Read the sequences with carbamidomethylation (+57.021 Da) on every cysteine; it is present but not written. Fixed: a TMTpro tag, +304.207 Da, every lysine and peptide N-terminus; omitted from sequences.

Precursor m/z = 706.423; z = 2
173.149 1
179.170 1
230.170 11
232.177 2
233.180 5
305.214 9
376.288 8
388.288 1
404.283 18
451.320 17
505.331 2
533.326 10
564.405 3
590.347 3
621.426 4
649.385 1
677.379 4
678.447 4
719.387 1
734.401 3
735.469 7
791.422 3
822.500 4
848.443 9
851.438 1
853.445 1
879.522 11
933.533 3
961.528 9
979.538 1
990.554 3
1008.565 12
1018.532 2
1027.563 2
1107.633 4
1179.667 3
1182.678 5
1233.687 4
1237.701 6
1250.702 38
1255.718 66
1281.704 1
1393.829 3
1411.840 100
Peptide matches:
  VEGSGGGIK, very strong
Molecular formula: C49[13C]14H108N12[15N]4O19
Calculated monoisotopic mass: 1410.8328 Da
Intensity explained: 61%
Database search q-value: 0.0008
Source protein: LOW QUALITY PROTEIN: neuroblast differentiation-associated protein AHNAK-like (LOC103063636, A0A9F5N5L0)
Residues: 3669-3677
Neutral mass: 1410.831 Da
What each peak is: 1411.840 parent, 404.283 b1, 451.320 y1, 1008.565 y8, 879.522 y7, 533.326 b2, 961.528 b8, 848.443 b7, 305.214 whole tag, 376.288 a1, 735.469 y5, 678.447 y4, 677.379 b4, 621.426 y3, 822.500 y6, 791.422 b6, 933.533 a8, 564.405 y2, 590.347 b3, 734.401 b5, 990.554 y8-H2O, 505.331 a2, 649.385 a4

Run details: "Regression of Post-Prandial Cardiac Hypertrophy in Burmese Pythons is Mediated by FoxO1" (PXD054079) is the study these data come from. Sample organism: Python bivittatus. Sample conditions: material: heart ventricle tissue; mixed: pooled feeding timepoints (TMT multiplex). Cleaved with trypsin. The mass spectrometer was Q Exactive HF-X. Where isotope peaks gave a fragment's charge, it was converted to its singly charged m/z.